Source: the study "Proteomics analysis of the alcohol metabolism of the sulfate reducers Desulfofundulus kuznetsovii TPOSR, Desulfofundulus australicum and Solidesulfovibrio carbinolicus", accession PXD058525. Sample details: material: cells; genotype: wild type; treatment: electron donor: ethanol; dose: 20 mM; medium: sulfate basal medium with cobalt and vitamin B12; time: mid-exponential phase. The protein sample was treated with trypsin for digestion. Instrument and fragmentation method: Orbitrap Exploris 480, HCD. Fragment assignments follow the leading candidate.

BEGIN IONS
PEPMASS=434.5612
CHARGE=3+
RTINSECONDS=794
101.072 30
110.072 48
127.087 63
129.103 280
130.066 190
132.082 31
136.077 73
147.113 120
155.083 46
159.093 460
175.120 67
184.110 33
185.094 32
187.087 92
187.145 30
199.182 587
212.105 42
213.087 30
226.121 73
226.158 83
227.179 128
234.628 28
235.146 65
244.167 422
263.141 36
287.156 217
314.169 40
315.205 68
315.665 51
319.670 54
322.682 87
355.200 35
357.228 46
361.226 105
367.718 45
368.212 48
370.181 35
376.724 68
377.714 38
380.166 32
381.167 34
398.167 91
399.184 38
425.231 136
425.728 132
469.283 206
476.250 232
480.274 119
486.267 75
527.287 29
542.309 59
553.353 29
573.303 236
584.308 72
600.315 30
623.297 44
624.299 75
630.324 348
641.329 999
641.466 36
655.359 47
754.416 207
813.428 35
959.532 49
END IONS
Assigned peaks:
175.12 y1 +R
361.23 y3 +SV
476.25 y4 +D
573.30 y5 +P
287.16 y5^2+
630.32 y6 +G
315.67 y6^2+
486.27 b5
101.07 Q immonium
159.09 W immonium
Ranked matches:
1) KATQGWGPDSVR, probability 99%
PTMs: none
Monoisotopic mass: 1300.6524 Da
Error: +7.2 ppm
Matched intensity: 25%
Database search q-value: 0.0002
Order not shown by the fragments: K1-G5, S10-V11
Probably co-isolated: LLGGPDAPK/2 at m/z 434.25, with y1 147.11, b2 227.18, y2 244.17, y3 315.21, y5 527.29, y6 584.31, y7 641.33, y8 754.42